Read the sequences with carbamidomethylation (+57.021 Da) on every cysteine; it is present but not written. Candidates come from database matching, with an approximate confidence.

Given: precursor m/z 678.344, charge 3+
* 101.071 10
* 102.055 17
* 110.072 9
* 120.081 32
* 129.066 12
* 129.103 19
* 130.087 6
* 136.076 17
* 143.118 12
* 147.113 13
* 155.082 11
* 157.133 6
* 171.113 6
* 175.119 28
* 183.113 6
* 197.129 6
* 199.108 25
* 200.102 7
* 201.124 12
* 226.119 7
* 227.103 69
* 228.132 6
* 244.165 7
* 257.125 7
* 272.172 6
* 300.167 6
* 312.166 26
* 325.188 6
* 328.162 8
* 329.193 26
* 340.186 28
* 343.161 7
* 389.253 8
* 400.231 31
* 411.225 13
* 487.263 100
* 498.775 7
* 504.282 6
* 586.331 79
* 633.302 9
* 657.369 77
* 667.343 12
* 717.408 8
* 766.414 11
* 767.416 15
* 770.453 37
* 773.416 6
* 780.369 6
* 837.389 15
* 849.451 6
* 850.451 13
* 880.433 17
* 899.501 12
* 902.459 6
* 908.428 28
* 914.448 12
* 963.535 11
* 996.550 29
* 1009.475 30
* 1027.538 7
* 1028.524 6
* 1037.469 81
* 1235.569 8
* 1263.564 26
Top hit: AFREEFGAEPELAVSAPGR [99%]
PTMs: none
Elemental formula: C90H137N25O29
Calculated monoisotopic mass: 2032.0014 Da
Intensity explained: 75%
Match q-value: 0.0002
Source protein: Galactokinase (GALK1, P51570)
Protein's organism: Homo sapiens
Neutral mass: 2032.010 Da
Residues whose order the peaks leave open: A1-E5, P17-G18
Marked peaks: y5 (487.263), b9 (1037.469), y6 (586.331), y7 (657.369), int EP (227.103), y8 (770.453), F immonium (120.081), y4 (400.231), a9 (1009.475), y10 (996.550), b8 (908.428), int PEL (340.186), y1 (175.119), y3 (329.193), y3-NH3 (312.166), b11 (1263.564), int EP-CO (199.108), E immonium (102.055), a8 (880.433), b7 (837.389), int PELA (411.225), y9 (899.501), int AV-CO (143.118), int PG (155.082), b5 (633.302), a11 (1235.569), y10 2+ (498.775), int APG (226.119), b6 (780.369), int AV (171.113)
Further peaks fit a co-eluting peptide: GAAGALM[+15.9949]VYDITR (2+), giving b2 (129.066), b3 (200.102), b4 (257.125), b5 (328.162), y3 (389.253), y5 (667.343), y6 (766.414)

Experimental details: Taxonomy: Homo sapiens. Sample conditions: strain: VCaP; material: prostate cancer cell line. Digestion enzyme: trypsin. The instrument in this experiment was Q Exactive Plus; ions were fragmented by HCD.